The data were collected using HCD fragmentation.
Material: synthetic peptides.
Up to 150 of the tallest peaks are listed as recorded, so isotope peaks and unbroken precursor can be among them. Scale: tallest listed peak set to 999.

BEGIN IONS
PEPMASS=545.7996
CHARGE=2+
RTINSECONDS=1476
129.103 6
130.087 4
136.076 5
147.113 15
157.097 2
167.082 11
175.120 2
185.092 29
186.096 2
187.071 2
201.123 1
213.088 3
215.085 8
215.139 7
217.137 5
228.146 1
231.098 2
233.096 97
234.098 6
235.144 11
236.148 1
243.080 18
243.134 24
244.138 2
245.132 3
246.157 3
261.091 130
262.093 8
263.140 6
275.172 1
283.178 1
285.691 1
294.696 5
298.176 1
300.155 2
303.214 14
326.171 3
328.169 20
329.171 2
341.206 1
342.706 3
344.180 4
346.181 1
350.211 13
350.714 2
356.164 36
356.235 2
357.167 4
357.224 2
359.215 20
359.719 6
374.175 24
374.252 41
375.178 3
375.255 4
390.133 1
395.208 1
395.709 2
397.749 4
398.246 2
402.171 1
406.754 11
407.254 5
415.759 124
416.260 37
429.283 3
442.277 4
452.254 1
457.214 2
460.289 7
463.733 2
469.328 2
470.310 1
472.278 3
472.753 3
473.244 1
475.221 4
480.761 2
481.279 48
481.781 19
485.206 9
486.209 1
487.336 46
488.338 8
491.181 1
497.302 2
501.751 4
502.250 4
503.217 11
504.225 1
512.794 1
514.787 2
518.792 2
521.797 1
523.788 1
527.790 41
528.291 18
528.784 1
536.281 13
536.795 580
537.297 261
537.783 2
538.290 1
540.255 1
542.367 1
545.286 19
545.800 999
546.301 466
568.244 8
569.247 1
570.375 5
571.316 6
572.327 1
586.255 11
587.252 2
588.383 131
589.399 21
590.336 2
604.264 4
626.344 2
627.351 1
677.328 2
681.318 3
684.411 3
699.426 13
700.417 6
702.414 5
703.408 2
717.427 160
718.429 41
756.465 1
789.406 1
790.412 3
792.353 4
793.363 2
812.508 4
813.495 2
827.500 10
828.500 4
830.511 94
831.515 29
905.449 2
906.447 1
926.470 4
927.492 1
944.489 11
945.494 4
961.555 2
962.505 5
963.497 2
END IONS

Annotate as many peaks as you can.
147.11  y1
303.21  y2
374.25  y3
487.34  y4
588.38  y5
294.70  y5 2+
717.43  y6
359.22  y6 2+
830.51  y7
415.76  y7 2+
961.56  y8
481.28  y8 2+
261.09  b2
374.18  b3
503.22  b4
604.26  b5
944.49  b8
129.10  y1-H2O
130.09  y1-NH3
357.22  y3-NH3
469.33  y4-H2O
470.31  y4-NH3
570.38  y5-H2O
285.69  y5-H2O 2+
350.21  y6-H2O 2+
812.51  y7-H2O
406.75  y7-H2O 2+
472.28  y8-H2O 2+
243.08  b2-H2O
356.16  b3-H2O
485.21  b4-H2O
586.26  b5-H2O
926.47  b8-H2O
233.10  a2
346.18  a3
475.22  a4
536.80  precursor-H2O 2+
545.80  precursor 2+
213.09  internal ET-H2O
215.14  internal TL
217.14  internal MI-CO
228.15  internal AR
231.10  internal ET
243.13  internal IE
245.13  internal MI
326.17  internal IET-H2O
344.18  internal IET
442.28  internal TLAR
234.10  a2 M+1
244.14  internal IE M+1
262.09  b2 M+1
350.71  y6-H2O 2+ M+1
357.17  b3-H2O M+1
359.72  y6 2+ M+1
375.18  b3 M+1
375.26  y3 M+1
407.25  y7-H2O 2+ M+1
416.26  y7 2+ M+1
481.78  y8 2+ M+1
486.21  b4-H2O M+1
488.34  y4 M+1
504.23  b4 M+1
537.30  precursor-H2O 2+ M+1
546.30  precursor 2+ M+1
718.43  y6 M+1
831.52  y7 M+1
945.49  b8 M+1

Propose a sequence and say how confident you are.
EMIETLARK
P(correct): 99%

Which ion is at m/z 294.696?
The m/z 294.696 peak is y5 2+, meaning the last 5 residues (TLARK), charge 2+.

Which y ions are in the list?
y1, y2, y3, y4, y5, y6, y7 and y8.